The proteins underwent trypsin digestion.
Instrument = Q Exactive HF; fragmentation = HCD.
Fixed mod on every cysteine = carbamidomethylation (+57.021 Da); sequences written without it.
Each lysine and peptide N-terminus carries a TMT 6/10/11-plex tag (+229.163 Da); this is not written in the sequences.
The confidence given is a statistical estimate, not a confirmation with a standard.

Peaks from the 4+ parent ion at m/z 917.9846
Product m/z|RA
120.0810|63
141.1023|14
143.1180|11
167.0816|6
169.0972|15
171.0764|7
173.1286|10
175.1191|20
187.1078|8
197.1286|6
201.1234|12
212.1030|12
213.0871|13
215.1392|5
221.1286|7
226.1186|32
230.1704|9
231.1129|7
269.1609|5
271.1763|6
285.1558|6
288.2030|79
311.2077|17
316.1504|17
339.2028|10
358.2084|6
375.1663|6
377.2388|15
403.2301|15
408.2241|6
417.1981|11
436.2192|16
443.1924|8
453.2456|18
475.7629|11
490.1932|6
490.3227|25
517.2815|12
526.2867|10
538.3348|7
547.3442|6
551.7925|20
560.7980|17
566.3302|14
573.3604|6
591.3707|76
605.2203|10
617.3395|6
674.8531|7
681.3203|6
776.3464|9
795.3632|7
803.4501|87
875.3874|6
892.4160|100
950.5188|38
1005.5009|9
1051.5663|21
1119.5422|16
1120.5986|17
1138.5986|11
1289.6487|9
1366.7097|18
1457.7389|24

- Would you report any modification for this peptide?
  No.

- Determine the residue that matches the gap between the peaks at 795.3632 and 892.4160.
  Observed 97.0528, residue mass 97.0528, matched to proline (P).

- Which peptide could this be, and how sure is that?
  FLTPDFTSLDVLTFAGSGIPAGINIPNYDDLR
Confidence: 99%

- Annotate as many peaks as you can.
  892.4160	y7
803.4501	b5
288.2030	y2
591.3707	b3
120.0810	imm(F)
950.5188	b6
226.1186	PAG internal
490.3227	b2
1457.7389	y13
1051.5663	b7
175.1191	y1
1366.7097	b10
453.2456	PAGIN internal
316.1504	SLD internal
1119.5422	y9
169.0972	PA internal
403.2301	y3
377.2388	b1
141.1023	PA-CO internal
566.3302	PAGINI internal
213.0871	PD internal
201.1234	SL internal
212.1030	PN internal
417.1981	TSLD internal
1138.5986	b8
173.1286	SL-CO internal
339.2028	GIPA internal
605.2203	PNYDD internal
230.1704	tag ion
1289.6487	y11
1005.5009	y8
795.3632	y6
197.1286	LT-H2O internal
875.3874	y7-NH3
573.3604	b3-H2O
271.1763	y2-NH3
490.1932	PNYD internal
285.1558	GIN internal
681.3203	y5
375.1663	PNY internal
215.1392	LT internal

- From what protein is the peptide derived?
  Dipeptidyl peptidase 3 (DPP3, Q9NY33), residues 368 to 399.

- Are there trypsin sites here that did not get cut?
  No site was missed.

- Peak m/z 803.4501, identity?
  Peak at m/z 803.4501, assigned b5: the first 5 residues (FLTPD), charge 1+.